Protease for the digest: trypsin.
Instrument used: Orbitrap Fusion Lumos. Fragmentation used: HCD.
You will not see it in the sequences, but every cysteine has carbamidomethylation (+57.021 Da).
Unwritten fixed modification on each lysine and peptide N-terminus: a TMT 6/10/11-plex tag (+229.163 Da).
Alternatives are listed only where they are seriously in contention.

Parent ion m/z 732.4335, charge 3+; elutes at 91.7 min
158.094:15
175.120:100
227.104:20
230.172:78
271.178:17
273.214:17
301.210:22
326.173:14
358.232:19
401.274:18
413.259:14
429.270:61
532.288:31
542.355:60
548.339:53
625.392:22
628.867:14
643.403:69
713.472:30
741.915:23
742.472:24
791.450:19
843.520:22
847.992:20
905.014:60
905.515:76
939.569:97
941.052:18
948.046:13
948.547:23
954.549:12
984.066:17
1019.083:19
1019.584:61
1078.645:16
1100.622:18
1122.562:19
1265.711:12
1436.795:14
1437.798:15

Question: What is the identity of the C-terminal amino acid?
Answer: Arginine [R].

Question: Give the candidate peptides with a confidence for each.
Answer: AGAITVTAADRPEVLNVIR
Chance of being right: 99%

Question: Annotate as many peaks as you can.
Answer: y1 175.120, y6 713.472, y8 939.569, y9 2+ 548.339, y18 2+ 948.046, b1 301.210, b2 358.232, b3 429.270, b4 542.355, b5 643.403, b6 742.472, b7 843.520, b10 1100.622, b11 2+ 628.867, b13 2+ 741.915, b14 2+ 791.450, b15 2+ 847.992, b16 2+ 905.014, b17 2+ 954.549, y1-NH3 158.094, y2-NH3 271.178, y9-NH3 1078.645, y13-NH3 1436.795, b5-H2O 625.392, a1 273.214, a3 401.274, int PE 227.104, int PEV 326.173, cleaved tag 230.172, b16 2+ iso1 905.515, y18 2+ iso1 948.547, y13-NH3 iso1 1437.798

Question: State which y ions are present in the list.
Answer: y1, y6, y8, y9 and y18.

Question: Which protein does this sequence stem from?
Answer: tetrahydrofolate synthase (Dhaf_4360, B8FVG3), residues 215 to 233.

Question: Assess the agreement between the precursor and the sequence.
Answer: The deviation from the calculated m/z of 732.4285 is +6.8 ppm.

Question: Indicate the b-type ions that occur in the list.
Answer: b1, b2, b3, b4, b5, b6, b7, b10, b11, b13, b14, b15, b16 and b17.